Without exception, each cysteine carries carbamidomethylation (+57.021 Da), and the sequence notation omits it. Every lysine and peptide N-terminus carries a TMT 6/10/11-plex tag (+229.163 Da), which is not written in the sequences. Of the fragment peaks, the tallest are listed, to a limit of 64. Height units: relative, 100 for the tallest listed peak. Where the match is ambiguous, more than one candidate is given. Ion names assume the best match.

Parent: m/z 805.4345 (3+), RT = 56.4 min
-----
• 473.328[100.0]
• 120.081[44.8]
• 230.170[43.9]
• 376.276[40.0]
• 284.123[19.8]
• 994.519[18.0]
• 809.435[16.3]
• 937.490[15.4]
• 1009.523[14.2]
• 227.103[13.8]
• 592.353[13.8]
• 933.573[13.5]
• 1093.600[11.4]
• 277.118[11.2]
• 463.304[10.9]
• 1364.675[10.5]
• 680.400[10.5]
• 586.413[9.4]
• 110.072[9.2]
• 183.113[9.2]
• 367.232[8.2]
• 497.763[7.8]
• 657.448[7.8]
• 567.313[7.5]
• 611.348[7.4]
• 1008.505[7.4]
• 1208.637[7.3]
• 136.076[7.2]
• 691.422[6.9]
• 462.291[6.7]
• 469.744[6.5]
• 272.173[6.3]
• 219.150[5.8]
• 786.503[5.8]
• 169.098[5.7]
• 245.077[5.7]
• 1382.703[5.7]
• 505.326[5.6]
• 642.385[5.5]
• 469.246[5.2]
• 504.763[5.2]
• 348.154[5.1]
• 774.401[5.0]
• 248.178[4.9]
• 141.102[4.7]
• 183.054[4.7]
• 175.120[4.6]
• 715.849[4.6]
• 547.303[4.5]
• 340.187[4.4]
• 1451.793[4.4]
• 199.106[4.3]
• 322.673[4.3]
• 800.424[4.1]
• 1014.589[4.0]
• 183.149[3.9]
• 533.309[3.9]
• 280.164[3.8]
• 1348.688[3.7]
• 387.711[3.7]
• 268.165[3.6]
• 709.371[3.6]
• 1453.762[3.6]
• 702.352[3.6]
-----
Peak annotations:
mz,ion
376.276,y1
473.328,y2
586.413,y3
657.448,y4
786.503,y5
933.573,y6
567.313,b2
680.400,b3
809.435,b4
937.490,b5
994.519,b6
1093.600,b7
1208.637,b8
1382.703,b10
1364.675,b10-H2O
277.118,internal FE
348.154,internal FEA
120.081,F immonium
230.170,tag ion
Best match: FW(kyn)LEQGVDSSVFEALPK
Estimated confidence: 0.90
Alternatives: nothing close
Formula: C107[13C]8H174N22[15N]2O32 | Intensity explained: 57% | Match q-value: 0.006 | Order not shown by the fragments: F1-W2

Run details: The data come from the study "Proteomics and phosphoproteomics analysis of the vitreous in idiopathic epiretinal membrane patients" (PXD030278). Taxon: Homo sapiens. The sample: material: vitreous humor. The peptides come from proteins digested with trypsin. Acquisition: HCD on Orbitrap Exploris 480.